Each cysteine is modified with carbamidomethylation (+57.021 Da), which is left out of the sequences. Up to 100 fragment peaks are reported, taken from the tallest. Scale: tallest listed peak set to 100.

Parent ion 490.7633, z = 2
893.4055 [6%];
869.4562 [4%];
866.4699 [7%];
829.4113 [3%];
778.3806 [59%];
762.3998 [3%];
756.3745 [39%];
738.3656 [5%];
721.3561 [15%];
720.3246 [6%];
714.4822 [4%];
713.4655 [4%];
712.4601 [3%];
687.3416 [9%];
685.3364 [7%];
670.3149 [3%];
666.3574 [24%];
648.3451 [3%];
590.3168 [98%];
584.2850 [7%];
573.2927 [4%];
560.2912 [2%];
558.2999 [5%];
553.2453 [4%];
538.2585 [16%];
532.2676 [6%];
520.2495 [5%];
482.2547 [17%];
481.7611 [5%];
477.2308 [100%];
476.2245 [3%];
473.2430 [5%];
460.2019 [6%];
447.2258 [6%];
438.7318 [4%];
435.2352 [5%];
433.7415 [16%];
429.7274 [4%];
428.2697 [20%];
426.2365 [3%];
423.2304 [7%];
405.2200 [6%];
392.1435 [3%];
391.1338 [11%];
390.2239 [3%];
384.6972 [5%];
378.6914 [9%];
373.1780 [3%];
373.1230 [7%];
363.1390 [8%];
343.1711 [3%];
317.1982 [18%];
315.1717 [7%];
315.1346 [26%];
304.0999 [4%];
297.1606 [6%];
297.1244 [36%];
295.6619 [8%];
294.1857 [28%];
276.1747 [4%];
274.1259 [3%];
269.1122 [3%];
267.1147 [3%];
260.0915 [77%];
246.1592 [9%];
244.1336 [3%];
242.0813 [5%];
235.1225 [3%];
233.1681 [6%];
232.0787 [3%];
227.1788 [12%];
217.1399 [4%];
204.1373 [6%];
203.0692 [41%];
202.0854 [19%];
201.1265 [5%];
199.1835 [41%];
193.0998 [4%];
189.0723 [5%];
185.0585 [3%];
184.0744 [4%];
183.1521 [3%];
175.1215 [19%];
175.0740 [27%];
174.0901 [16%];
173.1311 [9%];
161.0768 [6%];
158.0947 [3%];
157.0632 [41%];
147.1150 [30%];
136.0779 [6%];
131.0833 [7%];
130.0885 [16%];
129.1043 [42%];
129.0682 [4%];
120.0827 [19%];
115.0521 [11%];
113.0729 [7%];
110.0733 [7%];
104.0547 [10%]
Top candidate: NSIKDEFK, 99%
Precursor error: +14.9 ppm
Annotation: 147.1150 = y1; 294.1857 = y2; 423.2304 = y3; 538.2585 = y4; 666.3574 = y5; 390.2239 = y6 2+; 866.4699 = y7; 433.7415 = y7 2+; 202.0854 = b2; 315.1717 = b3; 558.2999 = b5; 687.3416 = b6; 129.1043 = y1-H2O; 130.0885 = y1-NH3; 276.1747 = y2-H2O; 405.2200 = y3-H2O; 520.2495 = y4-H2O; 648.3451 = y5-H2O; 184.0744 = b2-H2O; 185.0585 = b2-NH3; 297.1606 = b3-H2O; 426.2365 = b4-NH3; 670.3149 = b6-NH3; 174.0901 = a2; 481.7611 = precursor-H2O 2+; 482.2547 = precursor-NH3 2+; 120.0827 = Imm-F

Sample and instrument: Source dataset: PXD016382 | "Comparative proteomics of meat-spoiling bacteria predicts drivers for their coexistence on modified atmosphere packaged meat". Conditions of this sample: material: bacterial cells; medium: meat simulation medium; time: exponential growth phase. Protease used: trypsin. The instrument in this experiment was Q Exactive HF-X; ions were fragmented by HCD.